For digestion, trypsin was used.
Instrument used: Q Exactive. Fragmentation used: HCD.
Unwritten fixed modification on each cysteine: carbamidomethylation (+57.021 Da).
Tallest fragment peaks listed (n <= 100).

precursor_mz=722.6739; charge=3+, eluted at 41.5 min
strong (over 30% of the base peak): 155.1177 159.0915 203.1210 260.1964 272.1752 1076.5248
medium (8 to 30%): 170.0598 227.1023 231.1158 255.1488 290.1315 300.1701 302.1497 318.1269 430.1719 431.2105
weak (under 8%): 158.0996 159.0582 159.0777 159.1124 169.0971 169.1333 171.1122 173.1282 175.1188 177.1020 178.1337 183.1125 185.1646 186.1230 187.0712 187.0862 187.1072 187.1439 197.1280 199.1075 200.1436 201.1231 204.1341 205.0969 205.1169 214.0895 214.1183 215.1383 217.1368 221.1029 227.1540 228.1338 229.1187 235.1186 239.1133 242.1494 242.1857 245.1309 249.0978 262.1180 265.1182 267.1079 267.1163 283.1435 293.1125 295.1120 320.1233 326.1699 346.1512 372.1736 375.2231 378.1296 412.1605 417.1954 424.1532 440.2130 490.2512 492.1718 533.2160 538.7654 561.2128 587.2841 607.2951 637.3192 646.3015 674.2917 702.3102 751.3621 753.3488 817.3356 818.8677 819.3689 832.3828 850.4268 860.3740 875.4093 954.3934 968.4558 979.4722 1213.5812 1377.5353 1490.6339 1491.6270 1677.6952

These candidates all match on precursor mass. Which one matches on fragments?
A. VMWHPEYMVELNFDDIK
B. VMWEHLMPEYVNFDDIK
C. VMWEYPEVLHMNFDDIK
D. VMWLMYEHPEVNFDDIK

D, namely VMWLMYEHPEVNFDDIK.

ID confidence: 0.99
Peaks accounted for: y2 260.1964, y3 375.2231, y4 490.2512, y5 637.3192, y6 751.3621, y7 850.4268, y8 979.4722, y9 1076.5248, y9++ 538.7654, y10 1213.5812, y10++ 607.2951, y12++ 753.3488, y13++ 818.8677, y14++ 875.4093, y15++ 968.4558, b2 231.1158, b3 417.1954, y2-H2O 242.1857, a2 203.1210, int(PEV) 326.1699, int(FDD) 378.1296, int(YEH-H2O) 412.1605, int(MYE) 424.1532, int(YEH) 430.1719, int(MWL) 431.2105, int(PEVN) 440.2130, int(NFDD) 492.1718, int(MYEH) 561.2128, int(PEVNF) 587.2841, int(PEVNFD) 702.3102, W immonium 159.0915, y13++ isotope 819.3689